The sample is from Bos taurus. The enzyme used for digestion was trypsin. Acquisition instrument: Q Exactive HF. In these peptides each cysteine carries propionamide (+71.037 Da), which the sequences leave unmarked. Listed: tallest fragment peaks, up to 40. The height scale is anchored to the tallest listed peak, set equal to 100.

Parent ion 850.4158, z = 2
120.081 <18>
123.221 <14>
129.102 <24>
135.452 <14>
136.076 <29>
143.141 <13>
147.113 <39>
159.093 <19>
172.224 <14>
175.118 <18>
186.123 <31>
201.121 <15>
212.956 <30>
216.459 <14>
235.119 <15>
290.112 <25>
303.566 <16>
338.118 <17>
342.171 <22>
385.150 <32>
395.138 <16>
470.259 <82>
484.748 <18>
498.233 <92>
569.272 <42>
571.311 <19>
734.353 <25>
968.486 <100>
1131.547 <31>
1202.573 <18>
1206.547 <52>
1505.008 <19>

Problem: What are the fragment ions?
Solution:
147.11: y1
470.26: y4
571.31: y5
968.49: y8
484.75: y8^2
1131.55: y9
1202.57: y10
385.15: b3
498.23: b4
569.27: b5
129.10: y1-H2O
235.12: internal PH
136.08: Y immonium
159.09: W immonium

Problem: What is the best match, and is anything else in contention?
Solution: (pyro)-QSWLAYPHYTPPEK (90%)

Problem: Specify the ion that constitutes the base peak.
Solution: That's y8 at m/z 968.486, in other words the last 8 residues (PHYTPPEK), charge 1+.